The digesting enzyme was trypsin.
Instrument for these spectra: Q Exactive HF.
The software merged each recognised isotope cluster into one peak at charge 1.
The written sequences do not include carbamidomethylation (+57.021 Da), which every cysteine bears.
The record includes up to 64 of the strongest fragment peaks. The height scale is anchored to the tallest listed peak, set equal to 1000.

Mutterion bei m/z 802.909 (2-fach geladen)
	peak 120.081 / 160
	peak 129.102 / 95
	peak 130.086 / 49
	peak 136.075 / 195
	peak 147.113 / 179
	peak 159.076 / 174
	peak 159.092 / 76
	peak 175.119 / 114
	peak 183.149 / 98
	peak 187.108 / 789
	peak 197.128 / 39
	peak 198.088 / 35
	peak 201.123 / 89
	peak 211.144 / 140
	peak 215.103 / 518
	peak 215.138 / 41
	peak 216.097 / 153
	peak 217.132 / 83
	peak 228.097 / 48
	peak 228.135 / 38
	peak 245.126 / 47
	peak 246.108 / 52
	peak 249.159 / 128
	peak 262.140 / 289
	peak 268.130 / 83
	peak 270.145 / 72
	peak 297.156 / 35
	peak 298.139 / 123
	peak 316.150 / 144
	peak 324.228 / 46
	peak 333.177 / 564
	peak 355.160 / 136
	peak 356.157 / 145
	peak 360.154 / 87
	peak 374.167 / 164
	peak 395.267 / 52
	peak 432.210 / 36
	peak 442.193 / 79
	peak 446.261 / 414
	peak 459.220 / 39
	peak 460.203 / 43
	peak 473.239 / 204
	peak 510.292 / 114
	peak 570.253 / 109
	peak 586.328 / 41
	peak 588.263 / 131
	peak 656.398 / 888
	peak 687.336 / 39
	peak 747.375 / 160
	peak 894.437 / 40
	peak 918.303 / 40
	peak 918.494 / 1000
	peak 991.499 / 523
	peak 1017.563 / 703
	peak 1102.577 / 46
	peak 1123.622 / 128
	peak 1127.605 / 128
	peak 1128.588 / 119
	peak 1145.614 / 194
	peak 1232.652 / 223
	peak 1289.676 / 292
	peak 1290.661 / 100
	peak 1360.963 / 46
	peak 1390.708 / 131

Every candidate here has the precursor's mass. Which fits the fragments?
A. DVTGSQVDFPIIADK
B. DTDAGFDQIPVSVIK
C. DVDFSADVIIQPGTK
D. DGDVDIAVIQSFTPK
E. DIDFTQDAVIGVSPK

Option A. Matches (b and y ions) = 15 for A, 1 for B, 3 for C, 1 for D and 1 for E.

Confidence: secure
Matched peaks:
* 918.494 = y8
* 656.398 = y6
* 187.108 = a2
* 1017.563 = y9
* 333.177 = y3
* 215.103 = b2
* 446.261 = y4
* 1289.676 = y12
* 262.140 = y2
* 1232.652 = y11
* 473.239 = DFPI internal
* 1145.614 = y10
* 147.113 = y1
* 159.076 = TG internal
* 374.167 = TGSQ internal
* 120.081 = immonium F
* 216.097 = SQ internal
* 316.150 = b3
* 211.144 = PI internal
* 355.160 = b4-18
* 588.263 = b6
* 1127.605 = y10-18
* 298.139 = b3-18
* 1128.588 = y10-17
* 510.292 = PIIAD internal
* 570.253 = b6-18
* 183.149 = PI-28 internal
* 129.102 = y1-18
* 201.123 = VT internal
* 360.154 = DFP internal
* 217.132 = FP-28 internal
* 442.193 = b5-18
* 246.108 = TGS internal
* 395.267 = PIIA internal
* 130.086 = y1-17
* 228.097 = TGS-18 internal
* 245.126 = FP internal
* 324.228 = PII internal
* 460.203 = b5
* 687.336 = b7
* 228.135 = QV internal
* 432.210 = a5
* 198.088 = SQ-18 internal